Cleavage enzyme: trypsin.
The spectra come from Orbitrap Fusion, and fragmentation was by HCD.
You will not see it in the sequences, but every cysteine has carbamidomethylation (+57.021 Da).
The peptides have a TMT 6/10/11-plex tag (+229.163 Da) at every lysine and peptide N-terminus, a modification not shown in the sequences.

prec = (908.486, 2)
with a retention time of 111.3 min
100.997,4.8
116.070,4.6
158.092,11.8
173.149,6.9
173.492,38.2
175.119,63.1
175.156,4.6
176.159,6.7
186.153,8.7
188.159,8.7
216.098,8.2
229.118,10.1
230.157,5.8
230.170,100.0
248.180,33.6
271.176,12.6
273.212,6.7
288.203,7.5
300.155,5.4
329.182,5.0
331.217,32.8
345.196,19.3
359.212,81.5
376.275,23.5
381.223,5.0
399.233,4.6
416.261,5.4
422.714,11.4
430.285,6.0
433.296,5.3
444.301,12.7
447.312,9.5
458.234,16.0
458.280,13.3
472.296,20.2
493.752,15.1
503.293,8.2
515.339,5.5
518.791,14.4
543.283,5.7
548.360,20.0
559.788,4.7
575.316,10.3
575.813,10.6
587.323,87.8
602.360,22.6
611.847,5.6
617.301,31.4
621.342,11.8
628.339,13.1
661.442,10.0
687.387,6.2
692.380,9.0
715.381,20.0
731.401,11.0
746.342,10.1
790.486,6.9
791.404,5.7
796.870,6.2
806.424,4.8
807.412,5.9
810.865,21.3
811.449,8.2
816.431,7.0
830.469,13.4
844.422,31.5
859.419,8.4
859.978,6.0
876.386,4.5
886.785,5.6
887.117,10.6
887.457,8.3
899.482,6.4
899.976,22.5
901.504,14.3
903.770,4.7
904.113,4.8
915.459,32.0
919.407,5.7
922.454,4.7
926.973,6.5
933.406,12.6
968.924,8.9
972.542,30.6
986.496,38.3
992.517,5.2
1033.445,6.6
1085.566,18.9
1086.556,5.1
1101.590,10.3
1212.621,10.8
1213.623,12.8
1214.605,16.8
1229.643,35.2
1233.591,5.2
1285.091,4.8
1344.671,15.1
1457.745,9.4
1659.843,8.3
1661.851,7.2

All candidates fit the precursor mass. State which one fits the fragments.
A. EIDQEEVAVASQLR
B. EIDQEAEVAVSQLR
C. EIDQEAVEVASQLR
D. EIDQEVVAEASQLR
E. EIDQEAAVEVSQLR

E, EIDQEAAVEVSQLR. Matched b and y fragment ions: 14 for A, 18 for B, 16 for C, 14 for D and 22 for E.

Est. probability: 99%
Peaks accounted for:
175.119 → y1
288.203 → y2
416.261 → y3
503.293 → y4
602.360 → y5
731.401 → y6
830.469 → y7
901.504 → y8
972.542 → y9
1101.590 → y10
1229.643 → y11
1344.671 → y12
1457.745 → y13
359.212 → b1
472.296 → b2
587.323 → b3
715.381 → b4
844.422 → b5
915.459 → b6
986.496 → b7
1085.566 → b8
1214.605 → b9
158.092 → y1-17
271.176 → y2-17
399.233 → y3-17
1212.621 → y11-17
331.217 → a1
444.301 → a2
687.387 → a4
816.431 → a5
899.482 → prec-18^2+
899.976 → prec-17^2+
216.098 → internal SQ
229.118 → internal ID
300.155 → internal AVE
329.182 → internal SQL
230.170 → whole tag
1213.623 → y11-17 isotope
Probably co-isolated: EMTERLEDEEEMNAELTAK, charge 3, m/z 909.45; its peaks: y1 376.275, y2 447.312, y3 548.360, y4 661.442, y5 790.486, b8 1233.591